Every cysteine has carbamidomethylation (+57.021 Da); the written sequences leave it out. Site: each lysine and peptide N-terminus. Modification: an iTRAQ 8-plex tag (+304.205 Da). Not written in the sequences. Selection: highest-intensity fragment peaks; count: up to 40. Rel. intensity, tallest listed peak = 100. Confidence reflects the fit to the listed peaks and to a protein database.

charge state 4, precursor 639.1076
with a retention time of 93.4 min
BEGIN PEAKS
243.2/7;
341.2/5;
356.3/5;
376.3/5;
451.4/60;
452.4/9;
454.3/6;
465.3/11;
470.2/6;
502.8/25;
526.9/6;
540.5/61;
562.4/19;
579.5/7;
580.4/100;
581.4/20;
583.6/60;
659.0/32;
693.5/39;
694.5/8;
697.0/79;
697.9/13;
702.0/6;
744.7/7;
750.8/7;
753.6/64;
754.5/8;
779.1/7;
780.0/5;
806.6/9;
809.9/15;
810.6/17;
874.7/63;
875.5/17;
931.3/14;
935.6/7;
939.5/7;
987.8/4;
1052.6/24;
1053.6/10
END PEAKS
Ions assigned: 451.4 (y1 +K), 580.4 (y2 +E), 693.5 (y3 +L), 806.6 (y4 +L), 935.6 (y5 +E), 376.3 (b1 +A), 939.5 (b6), 1052.6 (b7 +L), 526.9 (b7(2+)), 697.0 (b10(2+) +PNE), 753.6 (b11(2+) +L), 809.9 (b12(2+) +I), 874.7 (b13(2+) +E), 931.3 (b14(2+) +L), 987.8 (b15(2+) +L), 562.4 (y2-H2O), 452.4 (y1 isotope), 581.4 (y2 isotope), 694.5 (y3 isotope), 1053.6 (b7 isotope)
Candidate peptides:
1. AFM[Oxidation]TAD[Dehydrated]LPNELIELLEK (0.70)
2. AFM[Oxidation]T[Dehydrated]ADLPNELIELLEK (0.15)
The site of the modification is ambiguous.
Precursor neutral mass: 2552.401 Da

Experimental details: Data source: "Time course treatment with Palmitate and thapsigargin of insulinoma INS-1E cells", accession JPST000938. Sample from Rattus rattus. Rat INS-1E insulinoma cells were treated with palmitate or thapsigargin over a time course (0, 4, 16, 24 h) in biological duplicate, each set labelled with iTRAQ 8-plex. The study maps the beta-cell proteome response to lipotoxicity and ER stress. Recorded for this sample: material: INS-1E insulinoma cells; strain: INS-1E. Proteins were digested with trypsin. Acquisition: CID on LTQ Orbitrap Velos. Fragment m/z values are accurate only to about 0.5.